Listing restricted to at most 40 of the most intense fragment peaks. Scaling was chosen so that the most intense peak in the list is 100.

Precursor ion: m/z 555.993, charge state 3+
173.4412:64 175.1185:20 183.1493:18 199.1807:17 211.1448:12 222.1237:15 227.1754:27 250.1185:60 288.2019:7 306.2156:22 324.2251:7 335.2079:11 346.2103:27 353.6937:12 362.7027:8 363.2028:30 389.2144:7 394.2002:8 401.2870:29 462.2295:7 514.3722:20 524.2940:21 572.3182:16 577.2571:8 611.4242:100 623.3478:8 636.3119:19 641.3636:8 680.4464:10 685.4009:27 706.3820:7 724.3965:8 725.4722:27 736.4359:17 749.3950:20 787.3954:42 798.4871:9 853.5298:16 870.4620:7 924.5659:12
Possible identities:
* EGLKNVTAGANPILLR (prob. 0.99)
PTMs: none | Elemental formula: C73H128N22O22 | Calculated mass: 1664.9574 Da | Matched intensity: 36% | Protein match: Chaperonin GroEL (groEL, Q18CT5) | Position in protein: 101-116 | Organism: Clostridioides difficile | Measured neutral mass: 1664.957 Da
Peak identities: 175.1185 -> y1, 288.2019 -> y2, 306.2156 -> y5 2+, 362.7027 -> b7-H2O 2+, 401.2870 -> y3, 514.3722 -> y4, 611.4242 -> y5, 623.3478 -> b6-H2O, 641.3636 -> b6, 724.3965 -> b7-H2O, 725.4722 -> y6, 853.5298 -> y8, 870.4620 -> b9, 924.5659 -> y9

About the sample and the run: The sample was taken from Clostridioides difficile 630. Experimental condition: strain: 630; material: cell lysate; extract: RNA-bait pull-down eluate (streptavidin beads). The proteins underwent trypsin digestion. The spectra come from Orbitrap Fusion, and fragmentation was by HCD.